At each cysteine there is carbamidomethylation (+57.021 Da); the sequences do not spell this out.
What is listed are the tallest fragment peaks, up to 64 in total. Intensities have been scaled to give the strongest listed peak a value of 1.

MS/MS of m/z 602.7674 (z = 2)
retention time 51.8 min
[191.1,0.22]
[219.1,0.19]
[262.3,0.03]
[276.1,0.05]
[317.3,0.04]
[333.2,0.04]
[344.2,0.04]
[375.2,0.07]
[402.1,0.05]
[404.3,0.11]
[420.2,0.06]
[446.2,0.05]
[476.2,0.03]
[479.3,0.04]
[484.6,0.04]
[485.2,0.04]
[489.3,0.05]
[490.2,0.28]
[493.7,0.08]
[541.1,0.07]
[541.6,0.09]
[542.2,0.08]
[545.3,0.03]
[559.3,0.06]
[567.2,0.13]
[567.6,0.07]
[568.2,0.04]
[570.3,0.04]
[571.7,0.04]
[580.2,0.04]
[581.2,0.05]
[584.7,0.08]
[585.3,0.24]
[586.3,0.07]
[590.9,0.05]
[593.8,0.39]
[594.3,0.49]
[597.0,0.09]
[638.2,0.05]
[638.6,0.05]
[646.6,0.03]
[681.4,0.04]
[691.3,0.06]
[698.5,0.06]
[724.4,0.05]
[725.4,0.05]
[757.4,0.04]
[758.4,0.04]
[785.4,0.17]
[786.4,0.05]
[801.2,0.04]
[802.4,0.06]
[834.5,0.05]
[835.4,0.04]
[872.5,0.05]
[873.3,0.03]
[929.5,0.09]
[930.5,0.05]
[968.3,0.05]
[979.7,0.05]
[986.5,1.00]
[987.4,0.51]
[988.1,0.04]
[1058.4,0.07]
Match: SMGGSSMYSGIK (confidence 99%)
PTMs: none
Mass error: -5.1 ppm
Intensity explained: 58%
Cleavages seen: 10 of 11
Taxon: Prymnesium parvum
Residues the ladder does not order: G10-I11
Ion assignments: 191.1 is a(2)+; 219.1 is b(2)+; 276.1 is b(3)+; 317.3 is y(3)+; 333.2 is b(4)+; 404.3 is y(4)+; 420.2 is b(5)+; 490.2 is b(6)-NH3+; 559.3 is y(11)++; 567.2 is y(5)+; 593.8 is prec-H2O++; 638.2 is b(7)+; 681.4 is y(6)-NH3+; 698.5 is y(6)+; 785.4 is y(7)+; 786.4 is y(7)+ 13C; 801.2 is b(8)+; 872.5 is y(8)+; 929.5 is y(9)+; 930.5 is y(9)+ 13C; 986.5 is y(10)+; 987.4 is y(10)+ 13C; 1058.4 is b(11)+

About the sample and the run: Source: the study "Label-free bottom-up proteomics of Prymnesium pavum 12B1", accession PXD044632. The biological source of the sample is Prymnesium parvum. Experimental condition: strain: 12B1; material: lyophilized cell pellet; extract: tryptic peptides (urea/SDS lysate). The protease here was trypsin. MS instrument: Orbitrap Fusion | fragmentation: CID. Expect fragment mass errors of up to 0.5 m/z.